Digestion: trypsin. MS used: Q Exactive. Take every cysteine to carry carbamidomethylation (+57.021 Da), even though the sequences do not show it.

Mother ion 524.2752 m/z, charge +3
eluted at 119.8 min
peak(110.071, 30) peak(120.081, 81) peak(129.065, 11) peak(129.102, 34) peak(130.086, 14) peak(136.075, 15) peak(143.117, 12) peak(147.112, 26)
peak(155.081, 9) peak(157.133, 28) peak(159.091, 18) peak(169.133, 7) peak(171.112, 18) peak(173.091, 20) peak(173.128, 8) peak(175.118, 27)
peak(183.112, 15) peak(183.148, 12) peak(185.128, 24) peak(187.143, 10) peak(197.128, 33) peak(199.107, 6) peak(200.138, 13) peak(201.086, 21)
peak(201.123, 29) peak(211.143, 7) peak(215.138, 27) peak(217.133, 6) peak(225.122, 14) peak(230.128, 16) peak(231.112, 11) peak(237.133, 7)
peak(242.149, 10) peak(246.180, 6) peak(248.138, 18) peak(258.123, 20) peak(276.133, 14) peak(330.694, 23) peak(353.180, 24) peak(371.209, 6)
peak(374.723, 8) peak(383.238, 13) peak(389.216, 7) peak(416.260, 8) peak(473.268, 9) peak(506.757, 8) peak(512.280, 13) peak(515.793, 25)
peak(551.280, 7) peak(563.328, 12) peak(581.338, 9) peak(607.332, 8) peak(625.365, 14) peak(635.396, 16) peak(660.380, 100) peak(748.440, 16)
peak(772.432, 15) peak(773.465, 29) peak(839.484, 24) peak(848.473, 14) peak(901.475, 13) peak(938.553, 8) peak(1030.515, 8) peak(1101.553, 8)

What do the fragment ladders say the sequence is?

Given a precursor m/z of 524.2752 and a charge of 3+, the neutral mass equals 1569.804 Da.

Starting from water plus a proton (19.018), the y series reads from the C-terminus:
y1 147.112: +128.094 = K
y2 246.180: +99.068 = V
y3 383.238: +137.058 = H
y4 512.280: +129.042 = E
y5 625.365: +113.085 = L/I
y6 772.432: +147.067 = F
y7 901.475: +129.043 = E
y8 1030.515: +129.040 = E
y9 1101.553: +71.038 = A
Mass difference, last y ion to MH+: 469.26 = a stretch of undetermined residues

Result: {469.26}AEEFLEHVK, incomplete where a mass is shown. L is written for L/I.

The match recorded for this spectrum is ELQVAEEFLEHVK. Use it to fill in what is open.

Gap 469.26 -> ELQV (469.254)
The peptide's calculated mass is 1569.804 Da.

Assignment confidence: firm, 99%
Ion assignments:
m/z 120.081: imm(F)
m/z 129.102: y1-H2O
m/z 110.071: imm(H)
m/z 215.138: a2
m/z 147.112: y1
m/z 353.180: b3-H2O
m/z 772.432: y6
m/z 625.365: y5
m/z 225.122: b2-H2O
m/z 130.086: y1-NH3
m/z 901.475: y7
m/z 383.238: y3
m/z 512.280: y4
m/z 1030.515: y8
m/z 1101.553: y9
m/z 506.757: y8-H2O++
m/z 551.280: y9++
m/z 246.180: y2